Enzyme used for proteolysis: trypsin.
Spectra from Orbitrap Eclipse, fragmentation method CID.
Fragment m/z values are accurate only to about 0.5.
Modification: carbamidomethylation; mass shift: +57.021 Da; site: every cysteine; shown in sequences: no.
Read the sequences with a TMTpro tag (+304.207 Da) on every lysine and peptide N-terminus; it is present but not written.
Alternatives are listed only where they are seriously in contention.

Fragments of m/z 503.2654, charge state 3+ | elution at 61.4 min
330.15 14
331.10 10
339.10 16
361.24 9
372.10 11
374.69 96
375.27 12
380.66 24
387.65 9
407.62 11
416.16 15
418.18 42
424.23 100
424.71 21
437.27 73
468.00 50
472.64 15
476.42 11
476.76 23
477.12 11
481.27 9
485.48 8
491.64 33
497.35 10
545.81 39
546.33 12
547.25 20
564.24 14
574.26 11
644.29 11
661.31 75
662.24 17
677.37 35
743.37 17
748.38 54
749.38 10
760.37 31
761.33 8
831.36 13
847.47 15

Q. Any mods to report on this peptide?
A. The answer is no.

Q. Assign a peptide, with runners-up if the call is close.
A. DGSLAVNEGWR
Confidence in the match: 99%

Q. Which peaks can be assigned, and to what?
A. 424.23 [b6++] | 374.69 [b5++] | 661.31 [y5] | 748.38 [b5] | 418.18 [y3] | 545.81 [b8++] | 677.37 [b4] | 760.37 [y6] | 380.66 [y6++] | 547.25 [y4] | 743.37 [y6-NH3] | 662.24 [y5 isotope] | 416.16 [y7++] | 847.47 [b6] | 564.24 [b3] | 831.36 [y7] | 644.29 [y5-NH3] | 574.26 [b9++] | 497.35 [prec-H2O+++] | 749.38 [b5 isotope] | 361.24 [y2] | 481.27 [b7++] | 761.33 [y6 isotope]

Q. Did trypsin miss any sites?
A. None present.

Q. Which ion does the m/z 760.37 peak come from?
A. The peak at m/z 760.37 is assigned to y6, which represents the last 6 residues (VNEGWR), charge 1+.

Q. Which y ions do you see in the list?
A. y2, y3, y4, y5, y6 and y7.

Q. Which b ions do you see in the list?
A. b3, b4, b5, b6, b7, b8 and b9.